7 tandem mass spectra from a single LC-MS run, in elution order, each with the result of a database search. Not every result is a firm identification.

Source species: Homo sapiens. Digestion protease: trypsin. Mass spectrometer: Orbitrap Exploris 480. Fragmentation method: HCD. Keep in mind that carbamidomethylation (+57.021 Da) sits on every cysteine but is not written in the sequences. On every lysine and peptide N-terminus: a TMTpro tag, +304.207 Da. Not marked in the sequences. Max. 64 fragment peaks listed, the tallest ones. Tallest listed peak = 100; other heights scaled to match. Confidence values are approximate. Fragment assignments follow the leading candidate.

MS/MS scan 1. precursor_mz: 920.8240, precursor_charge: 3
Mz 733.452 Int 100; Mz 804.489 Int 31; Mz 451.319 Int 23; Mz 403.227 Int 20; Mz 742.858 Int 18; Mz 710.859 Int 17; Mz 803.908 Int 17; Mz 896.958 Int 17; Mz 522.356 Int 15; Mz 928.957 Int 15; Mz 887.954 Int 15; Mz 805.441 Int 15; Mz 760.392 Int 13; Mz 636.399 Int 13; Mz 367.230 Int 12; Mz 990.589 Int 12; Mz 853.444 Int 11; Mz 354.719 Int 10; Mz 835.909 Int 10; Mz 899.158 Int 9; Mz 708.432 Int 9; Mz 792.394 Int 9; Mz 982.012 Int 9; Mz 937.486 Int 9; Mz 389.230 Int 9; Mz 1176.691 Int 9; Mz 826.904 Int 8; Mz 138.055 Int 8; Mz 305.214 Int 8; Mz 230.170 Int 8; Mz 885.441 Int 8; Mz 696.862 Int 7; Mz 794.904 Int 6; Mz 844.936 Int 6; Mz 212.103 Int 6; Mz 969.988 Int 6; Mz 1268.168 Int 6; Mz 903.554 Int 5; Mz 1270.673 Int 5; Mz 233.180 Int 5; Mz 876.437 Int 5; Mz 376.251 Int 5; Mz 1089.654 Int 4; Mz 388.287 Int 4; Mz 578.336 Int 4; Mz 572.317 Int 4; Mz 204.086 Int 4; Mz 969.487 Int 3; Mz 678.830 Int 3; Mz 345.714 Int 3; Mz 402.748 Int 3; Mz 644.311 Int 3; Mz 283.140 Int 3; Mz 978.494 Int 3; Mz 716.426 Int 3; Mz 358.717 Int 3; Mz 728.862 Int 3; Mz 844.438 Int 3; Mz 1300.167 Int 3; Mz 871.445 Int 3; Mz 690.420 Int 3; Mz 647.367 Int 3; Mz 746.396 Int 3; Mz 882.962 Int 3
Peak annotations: 451.319: y1+ +K, 522.356: y2+ +A, 636.399: y3+ +N, 733.452: y4+ +P, 367.230: y4++, 804.489: y5+ +A, 402.748: y5++, 903.554: y6+ +V, 990.589: y7+ +S, 1089.654: y8+ +V, 1176.691: y9+ +S, 376.251: b1+ +A, 690.420: b4+ +TGR, 345.714: b4++, 805.441: b5+ +N(deam), 403.227: b5++, 678.830: b9++, 742.858: b10++ +Q, 792.394: b11++ +V, 835.909: b12++ +S, 885.441: b13++ +V, 928.957: b14++ +S, 978.494: b15++ +V, 716.426: y4-NH3+, 358.717: y4-NH3++, 826.904: b12-H2O++, 876.437: b13-H2O++, 969.487: b15-H2O++, 969.988: b15-NH3++, 899.158: precursor-CH4SO+++, 212.103: int PN, 283.140: int APN, 305.214: whole tag
Proposed sequence: ATGRN(deam)M(ox)EQFQVSVSVAPNAK picked at isotope +1
Match confidence: probable
Mods: deamidation on N5 and oxidation on M6
Share of listed intensity explained: 63%
Protein's organism: Homo sapiens
Precursor neutral mass: 2759.450 Da (M+1 peak)

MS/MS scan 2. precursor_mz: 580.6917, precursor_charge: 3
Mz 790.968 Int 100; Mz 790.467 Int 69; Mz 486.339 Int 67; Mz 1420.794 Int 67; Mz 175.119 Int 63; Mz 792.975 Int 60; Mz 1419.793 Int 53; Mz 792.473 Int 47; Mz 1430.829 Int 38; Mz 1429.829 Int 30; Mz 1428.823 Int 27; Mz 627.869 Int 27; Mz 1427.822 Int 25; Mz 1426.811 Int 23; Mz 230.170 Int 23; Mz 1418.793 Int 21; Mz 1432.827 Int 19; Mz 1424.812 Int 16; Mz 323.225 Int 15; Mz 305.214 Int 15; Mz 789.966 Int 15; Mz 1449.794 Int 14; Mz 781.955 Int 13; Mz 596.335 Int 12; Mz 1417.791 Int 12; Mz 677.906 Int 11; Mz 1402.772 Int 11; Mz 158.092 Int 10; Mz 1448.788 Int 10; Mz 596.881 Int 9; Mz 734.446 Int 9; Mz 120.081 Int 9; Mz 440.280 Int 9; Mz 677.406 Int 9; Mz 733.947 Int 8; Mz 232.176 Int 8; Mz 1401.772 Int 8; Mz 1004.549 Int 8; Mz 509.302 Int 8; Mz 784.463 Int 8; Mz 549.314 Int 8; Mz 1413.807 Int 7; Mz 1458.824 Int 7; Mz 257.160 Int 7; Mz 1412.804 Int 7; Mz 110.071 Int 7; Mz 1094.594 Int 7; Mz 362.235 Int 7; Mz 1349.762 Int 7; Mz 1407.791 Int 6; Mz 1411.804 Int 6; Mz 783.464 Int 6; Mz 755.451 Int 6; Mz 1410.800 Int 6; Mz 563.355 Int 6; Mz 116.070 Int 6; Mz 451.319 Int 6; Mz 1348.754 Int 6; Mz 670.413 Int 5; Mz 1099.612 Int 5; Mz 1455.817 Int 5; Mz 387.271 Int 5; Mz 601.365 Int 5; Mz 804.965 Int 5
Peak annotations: none
Proposed sequence: no reliable match
Precursor neutral mass: 1739.053 Da

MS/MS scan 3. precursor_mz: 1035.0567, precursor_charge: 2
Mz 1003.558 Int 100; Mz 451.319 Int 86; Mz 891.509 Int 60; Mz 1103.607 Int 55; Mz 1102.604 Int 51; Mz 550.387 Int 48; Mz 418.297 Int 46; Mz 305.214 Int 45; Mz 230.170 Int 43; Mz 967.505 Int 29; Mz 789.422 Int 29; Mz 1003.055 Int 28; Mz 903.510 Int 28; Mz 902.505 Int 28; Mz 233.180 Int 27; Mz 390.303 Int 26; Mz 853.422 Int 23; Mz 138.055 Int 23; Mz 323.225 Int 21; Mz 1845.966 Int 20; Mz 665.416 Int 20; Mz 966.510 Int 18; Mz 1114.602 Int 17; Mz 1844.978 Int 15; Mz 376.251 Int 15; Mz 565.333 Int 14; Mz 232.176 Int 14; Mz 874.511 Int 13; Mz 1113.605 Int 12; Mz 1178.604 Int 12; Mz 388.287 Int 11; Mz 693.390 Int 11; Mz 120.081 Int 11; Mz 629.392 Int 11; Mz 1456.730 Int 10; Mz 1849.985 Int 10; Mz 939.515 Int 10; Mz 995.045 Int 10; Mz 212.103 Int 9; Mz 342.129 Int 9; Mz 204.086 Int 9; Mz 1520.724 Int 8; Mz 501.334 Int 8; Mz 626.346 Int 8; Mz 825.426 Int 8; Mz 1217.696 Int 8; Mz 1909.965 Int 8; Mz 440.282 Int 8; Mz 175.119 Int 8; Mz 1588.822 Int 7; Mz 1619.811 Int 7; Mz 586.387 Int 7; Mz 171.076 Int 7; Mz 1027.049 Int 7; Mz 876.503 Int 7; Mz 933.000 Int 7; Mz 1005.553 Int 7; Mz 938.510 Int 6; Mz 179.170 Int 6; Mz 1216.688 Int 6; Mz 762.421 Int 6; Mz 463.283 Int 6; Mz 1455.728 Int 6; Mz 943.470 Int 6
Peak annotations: 451.319: y1+ +K, 550.387: y2+ +V, 665.416: y3+ +D, 891.509: y5+ +PE, 1005.553: y6+ +N, 1102.604: y7+ +P, 418.297: b1+ +L, 565.333: b2+ +M(ox), 693.390: b3+ +Q, 853.422: b4+ +C, 966.510: b5+ +L, 501.334: b2-CH4SO+, 629.392: b3-CH4SO+, 789.422: b4-CH4SO+, 902.505: b5-CH4SO+, 1113.605: b7-CH4SO+, 390.303: a1+, 825.426: a4+, 938.510: a5+, 342.129: int PED, 305.214: whole tag, 903.510: b5-CH4SO+ isotope, 939.515: a5+ isotope, 967.505: b5+ isotope, 1103.607: y7+ isotope, 1114.602: b7-CH4SO+ isotope
Proposed sequence: LM(ox)QCLPNPEDVK picked at isotope +1
Match confidence: confident
Mods: oxidation on M2
Share of listed intensity explained: 57%
Protein's organism: Homo sapiens
Precursor neutral mass: 2068.099 Da (M+1 peak)

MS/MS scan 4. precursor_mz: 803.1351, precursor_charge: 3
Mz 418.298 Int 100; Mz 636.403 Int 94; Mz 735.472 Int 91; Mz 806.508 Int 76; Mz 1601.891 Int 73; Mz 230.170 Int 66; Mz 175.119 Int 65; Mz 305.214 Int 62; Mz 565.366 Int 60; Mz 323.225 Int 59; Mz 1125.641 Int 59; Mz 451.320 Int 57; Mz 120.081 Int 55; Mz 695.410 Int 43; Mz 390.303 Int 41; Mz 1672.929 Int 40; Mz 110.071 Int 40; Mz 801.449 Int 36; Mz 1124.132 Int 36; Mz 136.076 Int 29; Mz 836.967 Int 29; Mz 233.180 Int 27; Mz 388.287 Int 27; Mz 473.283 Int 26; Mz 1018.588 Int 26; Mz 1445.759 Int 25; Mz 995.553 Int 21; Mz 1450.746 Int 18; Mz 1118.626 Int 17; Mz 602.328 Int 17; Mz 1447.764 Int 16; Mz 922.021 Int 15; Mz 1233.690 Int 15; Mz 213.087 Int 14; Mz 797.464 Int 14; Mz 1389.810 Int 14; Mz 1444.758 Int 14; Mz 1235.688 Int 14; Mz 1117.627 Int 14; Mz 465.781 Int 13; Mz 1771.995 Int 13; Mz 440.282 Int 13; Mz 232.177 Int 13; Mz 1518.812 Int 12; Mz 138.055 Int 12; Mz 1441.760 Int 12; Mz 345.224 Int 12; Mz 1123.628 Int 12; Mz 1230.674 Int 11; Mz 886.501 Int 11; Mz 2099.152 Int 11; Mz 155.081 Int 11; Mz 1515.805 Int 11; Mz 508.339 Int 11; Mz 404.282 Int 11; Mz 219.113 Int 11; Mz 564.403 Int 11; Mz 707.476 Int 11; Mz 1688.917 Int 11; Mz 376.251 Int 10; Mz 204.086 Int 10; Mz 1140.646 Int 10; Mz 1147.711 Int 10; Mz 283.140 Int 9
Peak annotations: 175.119: y1+ +R, 345.224: y3+ +GL, 473.283: y4+ +Q, 602.328: y5+ +E, 1147.711: y7+ +LK, 1389.810: y9+ +QN, 695.410: y9++, 1601.891: y11+ +PN(deam), 801.449: y11++, 1672.929: y12+ +A, 836.967: y12++, 1771.995: y13+ +V, 886.501: y13++, 922.021: y14++ +A, 995.553: y15++ +F, 418.298: b1+ +L, 565.366: b2+ +F, 636.403: b3+ +A, 735.472: b4+ +V, 806.508: b5+ +A, 1018.588: b7+ +PN(deam), 390.303: a1+, 707.476: a4+, 797.464: precursor-NH3+++, 213.087: int PN(deam), 219.113: int FA, 120.081: F immonium, 305.214: whole tag
Proposed sequence: LFAVAPN(deam)QNLKEQGLR
Match confidence: confident
Mods: deamidation on N7
Share of listed intensity explained: 59%
Protein's organism: Homo sapiens
Precursor neutral mass: 2406.383 Da

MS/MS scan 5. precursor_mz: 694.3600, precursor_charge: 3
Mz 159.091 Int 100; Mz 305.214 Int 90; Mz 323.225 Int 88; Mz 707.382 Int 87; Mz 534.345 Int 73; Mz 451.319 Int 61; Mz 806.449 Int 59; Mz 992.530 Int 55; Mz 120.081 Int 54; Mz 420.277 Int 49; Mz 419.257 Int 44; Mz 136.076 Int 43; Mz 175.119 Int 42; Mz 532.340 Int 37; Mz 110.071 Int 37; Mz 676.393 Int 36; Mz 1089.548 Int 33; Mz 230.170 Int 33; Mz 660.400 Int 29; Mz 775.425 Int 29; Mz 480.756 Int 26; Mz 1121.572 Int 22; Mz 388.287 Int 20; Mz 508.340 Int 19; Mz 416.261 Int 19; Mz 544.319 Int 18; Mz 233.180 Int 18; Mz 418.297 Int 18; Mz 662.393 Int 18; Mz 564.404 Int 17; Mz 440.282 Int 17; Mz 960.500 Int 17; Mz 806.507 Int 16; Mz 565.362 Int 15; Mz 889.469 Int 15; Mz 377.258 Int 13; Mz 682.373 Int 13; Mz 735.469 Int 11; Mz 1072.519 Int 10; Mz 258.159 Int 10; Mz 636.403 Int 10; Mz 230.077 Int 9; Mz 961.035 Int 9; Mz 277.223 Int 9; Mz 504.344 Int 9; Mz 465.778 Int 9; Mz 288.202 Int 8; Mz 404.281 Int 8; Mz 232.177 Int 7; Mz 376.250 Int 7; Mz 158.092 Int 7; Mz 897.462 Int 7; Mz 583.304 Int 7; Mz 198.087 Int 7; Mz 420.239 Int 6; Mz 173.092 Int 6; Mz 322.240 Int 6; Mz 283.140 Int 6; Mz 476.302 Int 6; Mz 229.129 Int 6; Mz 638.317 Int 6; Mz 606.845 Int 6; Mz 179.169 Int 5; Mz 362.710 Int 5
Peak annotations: 175.119: y1+ +R, 288.202: y2+ +I, 416.261: y4+ +GA, 544.319: y5+ +Q, 707.382: y6+ +Y, 806.449: y7+ +V, 992.530: y8+ +W, 1121.572: y9+ +E, 419.257: b1+ +N, 532.340: b2+ +L, 660.400: b3+ +Q, 775.425: b4+ +N(deam), 889.469: b5+ +N, 960.500: b6+ +A, 1089.548: b7+ +E, 158.092: y1-NH3+, 1072.519: b7-NH3+, 504.344: a2+, 230.077: int N(deam)N, 136.076: Y immonium, 159.091: W immonium, 305.214: whole tag
Proposed sequence: NLQN(deam)NAEWVYQGAIR
Match confidence: probable
Mods: deamidation on N4
Share of listed intensity explained: 50%
Protein's organism: Homo sapiens
Precursor neutral mass: 2080.058 Da

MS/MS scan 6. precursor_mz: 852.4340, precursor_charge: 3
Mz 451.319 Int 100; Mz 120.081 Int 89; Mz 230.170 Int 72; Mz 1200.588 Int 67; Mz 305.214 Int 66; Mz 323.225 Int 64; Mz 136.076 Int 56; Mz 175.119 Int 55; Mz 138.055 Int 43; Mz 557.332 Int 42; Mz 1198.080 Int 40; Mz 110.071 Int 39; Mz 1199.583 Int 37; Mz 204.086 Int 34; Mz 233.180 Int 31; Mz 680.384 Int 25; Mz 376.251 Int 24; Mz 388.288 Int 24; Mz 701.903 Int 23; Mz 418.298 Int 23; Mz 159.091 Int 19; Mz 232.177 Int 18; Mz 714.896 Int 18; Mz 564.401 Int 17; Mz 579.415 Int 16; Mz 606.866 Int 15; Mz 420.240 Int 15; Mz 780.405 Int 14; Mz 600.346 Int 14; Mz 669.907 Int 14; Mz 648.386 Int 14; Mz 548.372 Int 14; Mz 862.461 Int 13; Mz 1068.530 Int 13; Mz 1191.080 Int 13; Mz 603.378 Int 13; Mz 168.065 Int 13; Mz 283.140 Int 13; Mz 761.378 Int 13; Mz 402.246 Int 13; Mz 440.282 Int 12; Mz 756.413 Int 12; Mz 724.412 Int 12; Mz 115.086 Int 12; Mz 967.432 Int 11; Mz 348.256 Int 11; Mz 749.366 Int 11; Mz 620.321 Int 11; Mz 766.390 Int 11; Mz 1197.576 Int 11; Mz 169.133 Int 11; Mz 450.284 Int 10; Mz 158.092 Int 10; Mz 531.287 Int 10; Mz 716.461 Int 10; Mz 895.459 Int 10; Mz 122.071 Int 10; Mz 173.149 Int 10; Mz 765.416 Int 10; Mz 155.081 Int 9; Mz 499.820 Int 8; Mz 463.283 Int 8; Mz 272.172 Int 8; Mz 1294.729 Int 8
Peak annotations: 175.119: y1+ +R, 402.246: y3+ +LN, 531.287: y4+ +E, 761.378: y6+ +TE, 1294.729: y8+ +TK, 1068.530: y14++, 420.240: b1+ +D, 620.321: b3+ +AE, 749.366: b4+ +E, 967.432: b5+ +W(diox), 158.092: y1-NH3+, 895.459: y11-NH3++, 463.283: a2+, 120.081: F immonium, 159.091: W immonium, 305.214: whole tag
Proposed sequence: DAEEW(diox)FFTKTEELNR
Match confidence: probable
Mods: dioxidation on W5
Share of listed intensity explained: 24%
Protein's organism: Homo sapiens
Precursor neutral mass: 2554.280 Da

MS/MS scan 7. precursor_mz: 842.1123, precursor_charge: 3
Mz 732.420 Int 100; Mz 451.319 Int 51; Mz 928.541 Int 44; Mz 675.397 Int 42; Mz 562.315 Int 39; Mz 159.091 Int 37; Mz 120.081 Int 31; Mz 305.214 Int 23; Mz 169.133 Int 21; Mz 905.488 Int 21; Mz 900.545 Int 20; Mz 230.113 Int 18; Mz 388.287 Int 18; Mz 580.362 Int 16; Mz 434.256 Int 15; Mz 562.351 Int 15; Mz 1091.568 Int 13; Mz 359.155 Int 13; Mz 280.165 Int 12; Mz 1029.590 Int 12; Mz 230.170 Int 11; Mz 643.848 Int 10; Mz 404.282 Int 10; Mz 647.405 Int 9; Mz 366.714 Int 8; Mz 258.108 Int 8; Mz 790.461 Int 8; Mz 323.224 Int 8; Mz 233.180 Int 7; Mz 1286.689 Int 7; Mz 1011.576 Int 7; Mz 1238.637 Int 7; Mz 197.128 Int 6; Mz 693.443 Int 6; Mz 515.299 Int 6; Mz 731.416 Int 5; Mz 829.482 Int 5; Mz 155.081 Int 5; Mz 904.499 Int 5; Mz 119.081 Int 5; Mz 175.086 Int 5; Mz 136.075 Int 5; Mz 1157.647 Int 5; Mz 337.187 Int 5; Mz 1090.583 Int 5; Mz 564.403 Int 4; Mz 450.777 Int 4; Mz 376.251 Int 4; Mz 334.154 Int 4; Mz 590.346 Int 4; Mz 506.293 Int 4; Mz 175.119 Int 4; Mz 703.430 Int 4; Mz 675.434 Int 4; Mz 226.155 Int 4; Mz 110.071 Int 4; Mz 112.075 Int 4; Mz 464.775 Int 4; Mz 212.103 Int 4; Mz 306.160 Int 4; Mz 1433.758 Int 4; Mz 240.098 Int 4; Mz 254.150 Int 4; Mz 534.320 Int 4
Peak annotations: 451.319: y1+ +K, 580.362: y2+ +E, 693.443: y3+ +L, 790.461: y4+ +N(-nh3), 905.488: y5+ +D, 1091.568: y6+ +W, 1238.637: y7+ +F, 434.256: b1+ +E, 562.315: b2+ +Q, 675.397: b3+ +L, 732.420: b4+ +G, 928.541: b6+ +PV, 1029.590: b7+ +T, 1157.647: b8+ +Q, 1286.689: b9+ +E, 1433.758: b10+ +F, 562.351: y2-H2O+, 675.434: y3-H2O+, 1011.576: b7-H2O+, 534.320: a2+, 647.405: a3+, 900.545: a6+, 155.081: int GP, 169.133: int PV-CO, 197.128: int PV, 212.103: int TQ-H2O, 230.113: int TQ, 240.098: int QE-H2O, 254.150: int GPV, 258.108: int QE, 306.160: int FW-CO, 334.154: int FW, 359.155: int TQE, 120.081: F immonium, 159.091: W immonium, 305.214: whole tag
Proposed sequence: EQLGPVTQEFWDN(-nh3)LEK
Match confidence: likely
Precursor neutral mass: 2523.315 Da